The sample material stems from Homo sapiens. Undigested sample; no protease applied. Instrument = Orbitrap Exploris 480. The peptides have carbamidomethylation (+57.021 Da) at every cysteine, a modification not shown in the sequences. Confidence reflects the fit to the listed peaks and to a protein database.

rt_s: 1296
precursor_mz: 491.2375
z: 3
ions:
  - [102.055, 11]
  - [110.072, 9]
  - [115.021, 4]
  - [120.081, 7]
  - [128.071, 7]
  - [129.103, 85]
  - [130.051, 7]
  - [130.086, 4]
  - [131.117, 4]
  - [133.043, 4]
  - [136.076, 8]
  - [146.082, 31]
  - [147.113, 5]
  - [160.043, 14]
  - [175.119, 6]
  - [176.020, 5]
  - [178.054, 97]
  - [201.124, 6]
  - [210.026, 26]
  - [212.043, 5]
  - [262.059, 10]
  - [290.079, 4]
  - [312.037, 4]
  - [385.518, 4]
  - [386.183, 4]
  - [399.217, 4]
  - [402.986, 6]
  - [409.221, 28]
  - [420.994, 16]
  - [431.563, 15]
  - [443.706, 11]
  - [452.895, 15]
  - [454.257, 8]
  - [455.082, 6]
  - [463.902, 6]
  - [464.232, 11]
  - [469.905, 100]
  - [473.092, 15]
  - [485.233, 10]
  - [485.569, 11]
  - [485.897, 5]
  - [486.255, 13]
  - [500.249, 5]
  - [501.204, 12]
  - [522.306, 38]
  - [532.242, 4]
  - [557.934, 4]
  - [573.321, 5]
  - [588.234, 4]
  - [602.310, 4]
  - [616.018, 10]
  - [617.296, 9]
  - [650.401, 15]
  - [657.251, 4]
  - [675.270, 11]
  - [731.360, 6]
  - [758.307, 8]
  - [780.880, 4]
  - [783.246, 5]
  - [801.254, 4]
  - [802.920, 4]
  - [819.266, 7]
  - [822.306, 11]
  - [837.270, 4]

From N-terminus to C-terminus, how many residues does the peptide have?
12 amino acid residues.

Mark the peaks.
469.91 is prec-CH4SO 3+, 522.31 is y4, 409.22 is y3, 452.90 is y11 3+, 650.40 is y5, 486.26 is y8 2+, 501.20 is b4, 485.57 is prec-NH3 3+, 822.31 is b7, 675.27 is b6, 485.23 is prec-H2O 3+, 758.31 is b7-CH4SO, 454.26 is y8-CH4SO 2+, 120.08 is immonium F, 175.12 is y1, 386.18 is b3, 399.22 is y6 2+, 657.25 is b6-H2O, 532.24 is b9 2+, 588.23 is b5

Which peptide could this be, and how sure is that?
DNRDSSM[Oxidation]KLSFR
Confidence: near certain, 99%
Close rivals: -